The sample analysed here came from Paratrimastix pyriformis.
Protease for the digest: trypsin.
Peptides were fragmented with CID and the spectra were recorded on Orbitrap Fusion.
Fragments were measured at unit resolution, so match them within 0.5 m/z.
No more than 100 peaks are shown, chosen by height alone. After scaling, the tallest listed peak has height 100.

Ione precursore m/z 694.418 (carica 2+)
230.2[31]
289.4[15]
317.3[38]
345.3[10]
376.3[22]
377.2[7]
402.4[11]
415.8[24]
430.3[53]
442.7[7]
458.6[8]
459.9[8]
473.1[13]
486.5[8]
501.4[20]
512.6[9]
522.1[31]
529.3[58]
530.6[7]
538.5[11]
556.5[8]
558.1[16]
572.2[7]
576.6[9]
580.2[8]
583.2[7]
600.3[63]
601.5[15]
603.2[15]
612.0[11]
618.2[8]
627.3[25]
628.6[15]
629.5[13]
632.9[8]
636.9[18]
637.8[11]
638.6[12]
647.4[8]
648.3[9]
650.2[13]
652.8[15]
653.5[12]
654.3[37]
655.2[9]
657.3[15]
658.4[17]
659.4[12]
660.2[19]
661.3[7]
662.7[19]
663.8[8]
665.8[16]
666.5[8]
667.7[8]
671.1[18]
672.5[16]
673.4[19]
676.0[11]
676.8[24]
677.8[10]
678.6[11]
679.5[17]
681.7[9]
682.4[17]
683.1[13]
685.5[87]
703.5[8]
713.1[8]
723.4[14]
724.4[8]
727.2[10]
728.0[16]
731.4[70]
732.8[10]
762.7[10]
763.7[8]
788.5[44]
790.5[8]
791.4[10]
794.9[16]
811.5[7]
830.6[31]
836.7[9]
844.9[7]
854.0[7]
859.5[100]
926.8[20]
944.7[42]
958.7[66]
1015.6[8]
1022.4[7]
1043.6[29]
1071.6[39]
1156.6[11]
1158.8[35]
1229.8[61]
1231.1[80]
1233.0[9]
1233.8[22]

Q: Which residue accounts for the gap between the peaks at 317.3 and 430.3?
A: Delta = 113.0; match: leucine or isoleucine (L/I) (residue mass 113.1).

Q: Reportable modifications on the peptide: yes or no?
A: Yep: a TMT 6/10/11-plex tag on the N-terminus.

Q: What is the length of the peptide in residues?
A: 11 amino acid residues.

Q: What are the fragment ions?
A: a1 (289.4), b1 (317.3), y3 (345.3), a2 (402.4), b2 (430.3), a3 (501.4), b3 (529.3), b4 (600.3), b4+i (601.5), y6 (657.3), precursor-H2O(2+) (685.5), b5 (731.4), y7 (788.5), b6 (830.6), y8 (859.5), b7 (944.7), y9 (958.7), a8 (1015.6), b8 (1043.6), y10 (1071.6), b9 (1156.6)

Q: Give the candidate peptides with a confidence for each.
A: [TMT6plex]-SLVAMVNVLGR (confidence 0.99)

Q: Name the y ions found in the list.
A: y3, y6, y7, y8, y9 and y10.

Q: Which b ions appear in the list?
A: b1, b2, b3, b4, b5, b6, b7, b8 and b9.

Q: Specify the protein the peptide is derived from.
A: Uncharacterized protein (PAPYR_1803, A0ABQ8URB5), residues 470 to 480.

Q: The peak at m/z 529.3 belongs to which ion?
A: m/z 529.3 is labelled b3, which refers to the first 3 residues (SLV), charge 1+.